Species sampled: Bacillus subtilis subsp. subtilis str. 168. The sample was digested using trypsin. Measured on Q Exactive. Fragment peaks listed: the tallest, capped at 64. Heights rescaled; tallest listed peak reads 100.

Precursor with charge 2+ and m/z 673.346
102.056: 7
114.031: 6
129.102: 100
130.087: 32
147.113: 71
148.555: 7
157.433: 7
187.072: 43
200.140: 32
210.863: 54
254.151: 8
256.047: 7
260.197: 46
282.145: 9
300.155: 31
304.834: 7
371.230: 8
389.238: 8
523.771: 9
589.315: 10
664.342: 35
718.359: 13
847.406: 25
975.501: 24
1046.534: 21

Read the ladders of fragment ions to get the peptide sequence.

A precursor at m/z 673.346 with charge 2+ means a neutral mass of 1344.677 Da.

y series, reading in from the C-terminus, initial value water plus a proton (19.018):
y1 147.113: +128.095 = K
y2 260.197: +113.084 = L/I
y3 389.238: +129.041 = E
y5 589.315: +200.077 = tentatively A + E, or C + P, order unknown
y6 718.359: +129.044 = E
y7 847.406: +129.047 = E
y8 975.501: +128.095 = K
y9 1046.534: +71.033 = A
Last y ion to MH+: 299.15 = tentatively L/I + W, order unknown

b series, read from the N-terminus, beginning at a proton (1.007):
b ion 187.072: +186.065 = tentatively W, or A + D, or E + G, order unknown
b ion 300.155: +113.083 = L/I

Combined: [186.065 Da]LAKEE[200.077 Da]ELK. These steps give only the mass of each gap. I and L are not distinguished.

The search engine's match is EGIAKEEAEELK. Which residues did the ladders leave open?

186.065 = EG (calculated 186.064)
200.077 = AE (calculated 200.080)
Peptide mass: 1344.677 Da (calculated).

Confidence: 99%
What each peak is: y1+ 147.113, y2+ 260.197, y3+ 389.238, y5+ 589.315, y6+ 718.359, y7+ 847.406, y8+ 975.501, y9+ 1046.534, y9++ 523.771, b2+ 187.072, b3+ 300.155, y1-H2O+ 129.102, y1-NH3+ 130.087, y3-H2O+ 371.230, b3-H2O+ 282.145, a1+ 102.056, precursor-H2O++ 664.342, internal AK 200.140